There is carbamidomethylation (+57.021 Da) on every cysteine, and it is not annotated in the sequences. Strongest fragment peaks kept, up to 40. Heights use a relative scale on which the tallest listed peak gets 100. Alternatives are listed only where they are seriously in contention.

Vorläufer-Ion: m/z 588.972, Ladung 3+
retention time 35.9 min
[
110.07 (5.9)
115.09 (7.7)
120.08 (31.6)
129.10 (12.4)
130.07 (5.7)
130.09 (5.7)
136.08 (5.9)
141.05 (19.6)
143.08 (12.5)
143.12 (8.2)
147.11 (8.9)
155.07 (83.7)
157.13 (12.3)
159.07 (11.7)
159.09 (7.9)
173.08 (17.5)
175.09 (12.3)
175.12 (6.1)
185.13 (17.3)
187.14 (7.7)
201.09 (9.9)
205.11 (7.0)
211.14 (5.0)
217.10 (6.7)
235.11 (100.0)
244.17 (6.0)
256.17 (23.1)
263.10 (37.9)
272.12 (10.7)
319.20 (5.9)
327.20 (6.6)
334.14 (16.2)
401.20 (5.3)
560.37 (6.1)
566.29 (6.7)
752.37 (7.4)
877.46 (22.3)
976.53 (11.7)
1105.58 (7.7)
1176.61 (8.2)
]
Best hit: DFAALAAEVSDDKLTAK
Confidence: confident
Mods: none
Formula: C77H125N19O28
Calculated mass: 1763.8941 Da
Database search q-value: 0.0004
Neutral mass: 1763.894 Da
Matched peaks: 115.09 int(AA-CO); 120.08 imm F; 129.10 y1-H2O; 130.09 y1-NH3; 143.08 int(AA); 147.11 y1; 157.13 int(AL-CO); 185.13 int(AL); 201.09 int(AE); 235.11 a2; 256.17 int(AAL); 263.10 b2; 272.12 int(AAE); 319.20 y3; 327.20 int(AALA); 334.14 b3; 560.37 y5; 877.46 y8; 976.53 y9; 1105.58 y10; 1176.61 y11

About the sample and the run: Species of origin: Methylomonas sp. Sample details: strain: DH-1; material: cells; medium: nitrate mineral salts medium with 20% methane. The protease used was trypsin. Spectra were recorded on Q Exactive Plus using HCD fragmentation.